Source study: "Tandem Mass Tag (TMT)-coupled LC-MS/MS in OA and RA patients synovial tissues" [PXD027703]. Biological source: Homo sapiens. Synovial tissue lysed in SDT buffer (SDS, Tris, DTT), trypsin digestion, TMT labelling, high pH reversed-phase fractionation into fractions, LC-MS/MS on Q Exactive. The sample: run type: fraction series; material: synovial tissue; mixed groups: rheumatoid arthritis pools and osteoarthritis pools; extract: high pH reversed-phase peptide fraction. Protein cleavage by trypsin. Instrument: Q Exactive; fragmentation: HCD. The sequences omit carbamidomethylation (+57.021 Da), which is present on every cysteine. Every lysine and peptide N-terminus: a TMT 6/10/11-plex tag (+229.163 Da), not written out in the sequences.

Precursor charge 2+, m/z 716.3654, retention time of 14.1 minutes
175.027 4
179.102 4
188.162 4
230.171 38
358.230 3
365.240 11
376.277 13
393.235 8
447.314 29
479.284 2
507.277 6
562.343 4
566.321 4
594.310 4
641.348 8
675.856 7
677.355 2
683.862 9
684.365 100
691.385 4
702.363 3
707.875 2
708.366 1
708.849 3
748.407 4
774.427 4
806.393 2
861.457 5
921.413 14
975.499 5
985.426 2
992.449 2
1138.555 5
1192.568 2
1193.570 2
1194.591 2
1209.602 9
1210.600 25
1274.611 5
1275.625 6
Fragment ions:
376.28 → y1 +K
447.31 → y2 +A
562.34 → y3 +D
691.39 → y4 +E
393.24 → b1 +Y
507.28 → b2 +N
594.31 → b3 +S
774.43 → y5-CH4SO
861.46 → y6-CH4SO
975.50 → y7-CH4SO
806.39 → b5-CH4SO
921.41 → b6-CH4SO
992.45 → b7-CH4SO
365.24 → a1
479.28 → a2
566.32 → a3
684.37 → prec-CH4SO++
230.17 → whole tag
Candidate peptides:
  YNSM(ox)EDAK, very strong, 99%
Modified residues: oxidation on M4
Molecular formula: C55[13C]8H100N12[15N]2O21S
Monoisotopic mass: 1430.7117 Da
Intensity explained: 70%
Backbone bonds with an ion: 7 of 7
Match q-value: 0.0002
From protein: Thioredoxin domain-containing protein 5 (TXNDC5, Q8NBS9)
Protein's organism: Homo sapiens
Residues the ladder does not order: none